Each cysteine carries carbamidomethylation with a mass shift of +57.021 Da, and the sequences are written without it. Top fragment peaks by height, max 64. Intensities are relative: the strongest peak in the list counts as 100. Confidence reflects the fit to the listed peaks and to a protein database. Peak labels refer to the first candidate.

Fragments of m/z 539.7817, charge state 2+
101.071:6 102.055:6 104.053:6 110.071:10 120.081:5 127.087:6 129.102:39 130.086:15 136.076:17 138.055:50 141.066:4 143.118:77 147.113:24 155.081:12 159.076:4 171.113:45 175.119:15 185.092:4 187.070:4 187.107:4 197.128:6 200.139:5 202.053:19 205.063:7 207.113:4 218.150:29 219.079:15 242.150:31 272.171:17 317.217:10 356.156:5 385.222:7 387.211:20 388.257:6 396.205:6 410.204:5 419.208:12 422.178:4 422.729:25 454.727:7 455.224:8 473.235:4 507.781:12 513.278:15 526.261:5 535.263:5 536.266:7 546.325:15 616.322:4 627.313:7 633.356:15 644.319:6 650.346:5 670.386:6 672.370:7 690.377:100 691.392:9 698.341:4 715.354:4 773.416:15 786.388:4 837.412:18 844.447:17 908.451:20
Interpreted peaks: immonium M (104.053); y1-H2O (129.102); y1-NH3 (130.086); internal GT-H2O (141.066); a2 (143.118); y1 (147.113); internal GT (159.076); b2 (171.113); y2-H2O (200.139); internal M[+15.9949]G (205.063); y2 (218.150); internal AM[+15.9949] (219.079); b3 (242.150); y3 (317.217); y9-CH4SO++ (387.211); y4 (388.257); y9-H2O++ (410.204); y9++ (419.208); y10-CH4SO++ (422.729); y10++ (454.727); parent-CH4SO++ (507.781); b7-CH4SO (526.261); y6 (546.325); b8-CH4SO (627.313); y7 (633.356); y8-H2O (672.370); y8 (690.377); y9-CH4SO (773.416); y9 (837.412); y10-CH4SO (844.447); y10 (908.451)
Peptide matches: {"GIAM[+15.9949]GSGTAVAK": "very strong"}
Elemental formula: C44H79N13O16S; Precursor mass error: +0.0 ppm; Bond coverage: 9 of 11; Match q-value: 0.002; Measured neutral mass: 1077.549 Da; Termini: one end was not made by the enzyme

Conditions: Sample: Mus musculus. Conditions of this sample: genotype: wild type; material: skeletal muscle; extract: integral membrane fraction (carbonate-extracted); time: adult. Digestion was done with trypsin.